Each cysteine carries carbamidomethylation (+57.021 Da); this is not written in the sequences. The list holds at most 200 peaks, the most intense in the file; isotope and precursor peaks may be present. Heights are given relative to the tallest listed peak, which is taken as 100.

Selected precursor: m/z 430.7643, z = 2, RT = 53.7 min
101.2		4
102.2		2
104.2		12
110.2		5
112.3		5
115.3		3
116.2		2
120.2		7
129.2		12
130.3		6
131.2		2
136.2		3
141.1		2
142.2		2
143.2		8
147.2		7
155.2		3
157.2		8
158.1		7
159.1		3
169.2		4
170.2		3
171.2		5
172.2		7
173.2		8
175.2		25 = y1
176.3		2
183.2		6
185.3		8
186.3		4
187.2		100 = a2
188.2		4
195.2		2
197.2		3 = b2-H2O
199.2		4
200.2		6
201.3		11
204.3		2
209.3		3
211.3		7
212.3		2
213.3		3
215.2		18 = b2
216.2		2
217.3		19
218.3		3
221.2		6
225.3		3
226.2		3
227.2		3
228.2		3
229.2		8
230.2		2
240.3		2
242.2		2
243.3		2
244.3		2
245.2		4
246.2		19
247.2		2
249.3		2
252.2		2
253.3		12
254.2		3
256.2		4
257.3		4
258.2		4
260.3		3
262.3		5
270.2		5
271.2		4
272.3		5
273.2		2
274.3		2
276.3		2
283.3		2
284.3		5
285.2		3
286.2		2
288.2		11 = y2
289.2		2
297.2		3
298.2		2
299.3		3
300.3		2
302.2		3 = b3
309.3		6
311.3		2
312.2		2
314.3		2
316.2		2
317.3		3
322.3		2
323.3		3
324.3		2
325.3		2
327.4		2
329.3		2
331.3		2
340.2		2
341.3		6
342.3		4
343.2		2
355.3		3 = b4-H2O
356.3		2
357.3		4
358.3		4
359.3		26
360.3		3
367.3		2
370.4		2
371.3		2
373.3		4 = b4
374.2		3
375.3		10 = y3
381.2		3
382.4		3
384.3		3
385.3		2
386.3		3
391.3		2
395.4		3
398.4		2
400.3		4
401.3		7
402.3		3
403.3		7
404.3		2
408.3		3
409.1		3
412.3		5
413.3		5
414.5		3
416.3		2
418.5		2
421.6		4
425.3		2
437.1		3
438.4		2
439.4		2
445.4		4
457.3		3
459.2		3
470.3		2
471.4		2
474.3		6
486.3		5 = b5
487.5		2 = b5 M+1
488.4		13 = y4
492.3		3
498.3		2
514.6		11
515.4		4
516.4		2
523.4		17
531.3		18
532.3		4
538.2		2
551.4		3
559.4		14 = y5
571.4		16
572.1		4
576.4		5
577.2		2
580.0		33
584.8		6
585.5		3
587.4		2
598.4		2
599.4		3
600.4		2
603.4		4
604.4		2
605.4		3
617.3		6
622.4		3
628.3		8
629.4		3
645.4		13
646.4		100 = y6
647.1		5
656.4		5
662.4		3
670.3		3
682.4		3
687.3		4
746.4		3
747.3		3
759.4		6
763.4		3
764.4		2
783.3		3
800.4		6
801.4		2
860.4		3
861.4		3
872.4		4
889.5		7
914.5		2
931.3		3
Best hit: TLSALSLR
Match probability: 0.99
Elemental formula: C37H69N11O12; Theoretical neutral mass: 859.5127 Da; Share of listed intensity explained: 28%; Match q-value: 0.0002; Measured neutral mass: 859.514 Da; Residues whose order the peaks leave open: T1-L2

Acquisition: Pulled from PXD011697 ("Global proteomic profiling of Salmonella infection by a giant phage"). Organism(s): Salmonella phage SPN3US. Sample conditions: material: cells; medium: M9CA medium with glucose. Enzymatic digestion was performed using trypsin. Measured on Orbitrap Fusion Lumos. Fragment m/z values are accurate only to about 0.5.